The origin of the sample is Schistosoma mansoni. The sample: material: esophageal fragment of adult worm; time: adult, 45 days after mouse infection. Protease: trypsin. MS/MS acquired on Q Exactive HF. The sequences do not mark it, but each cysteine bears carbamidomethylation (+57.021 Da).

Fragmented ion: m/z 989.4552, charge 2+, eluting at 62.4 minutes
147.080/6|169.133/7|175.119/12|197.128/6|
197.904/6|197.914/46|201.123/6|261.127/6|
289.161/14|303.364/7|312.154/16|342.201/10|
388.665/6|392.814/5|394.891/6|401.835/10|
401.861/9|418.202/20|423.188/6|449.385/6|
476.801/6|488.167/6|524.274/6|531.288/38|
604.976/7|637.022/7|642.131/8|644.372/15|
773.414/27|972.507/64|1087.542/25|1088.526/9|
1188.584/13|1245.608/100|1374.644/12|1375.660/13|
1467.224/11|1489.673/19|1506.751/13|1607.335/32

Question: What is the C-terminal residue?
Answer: Arginine (R).

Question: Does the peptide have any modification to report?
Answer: Yes. What should be reported: oxidation on M4.

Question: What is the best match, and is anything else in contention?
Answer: LDLM(ox)DEGTDAQEILENR (prob. 99%)

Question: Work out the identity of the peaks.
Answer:
* 175.119 = y1
* 289.161 = y2
* 418.202 = y3
* 531.288 = y4
* 644.372 = y5
* 773.414 = y6
* 972.507 = y8
* 1087.542 = y9
* 1188.584 = y10
* 1245.608 = y11
* 1374.644 = y12
* 1489.673 = y13
* 342.201 = b3
* 201.123 = a2
* 261.127 = LM(ox) internal